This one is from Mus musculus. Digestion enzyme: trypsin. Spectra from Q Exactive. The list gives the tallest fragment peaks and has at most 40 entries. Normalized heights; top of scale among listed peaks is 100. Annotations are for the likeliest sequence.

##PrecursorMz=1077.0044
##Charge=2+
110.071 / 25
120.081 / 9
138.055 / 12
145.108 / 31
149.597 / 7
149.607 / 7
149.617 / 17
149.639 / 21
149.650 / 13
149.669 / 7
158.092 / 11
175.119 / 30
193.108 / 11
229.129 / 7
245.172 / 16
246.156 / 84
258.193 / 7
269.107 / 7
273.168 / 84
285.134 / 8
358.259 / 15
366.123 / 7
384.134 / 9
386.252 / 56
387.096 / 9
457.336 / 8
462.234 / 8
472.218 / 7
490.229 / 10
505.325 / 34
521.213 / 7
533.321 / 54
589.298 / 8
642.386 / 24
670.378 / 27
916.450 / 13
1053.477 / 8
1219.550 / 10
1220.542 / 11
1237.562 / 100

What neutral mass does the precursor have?
Take the m/z, subtract 1.00728, multiply what remains by 2, and you get 2151.994 Da.

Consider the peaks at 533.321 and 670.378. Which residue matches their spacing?
The difference is 137.057, which corresponds to histidine (H), residue mass 137.059.

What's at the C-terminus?
That is arginine (R).

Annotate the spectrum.
y11 at 1237.562, y2 at 246.156, b1 at 273.168, b2 at 386.252, b3 at 533.321, a3 at 505.325, whole tag at 145.108, y1 at 175.119, b4 at 670.378, Imm-H at 110.071, a4 at 642.386, a1 at 245.172, a2 at 358.259, b6 at 916.450, y11-NH3 at 1220.542, y1-NH3 at 158.092, y11-H2O at 1219.550, int PSGTF at 490.229, int HMD at 384.134, Imm-F at 120.081, int PSGTFV at 589.298, int FH at 285.134, y9 at 1053.477, y4 at 521.213, y2-NH3 at 229.129, int HM at 269.107

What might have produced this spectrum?
- (+144.10)-QLFHMDPSGTFVQC(+57.02)DAR (confidence 99%)

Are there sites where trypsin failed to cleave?
The peptide contains none.

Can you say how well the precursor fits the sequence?
m/z calculated: 1077.0049. Resulting error: -0.4 ppm.

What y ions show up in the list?
y1, y2, y4, y9 and y11.

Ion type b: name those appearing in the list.
b1, b2, b3, b4 and b6.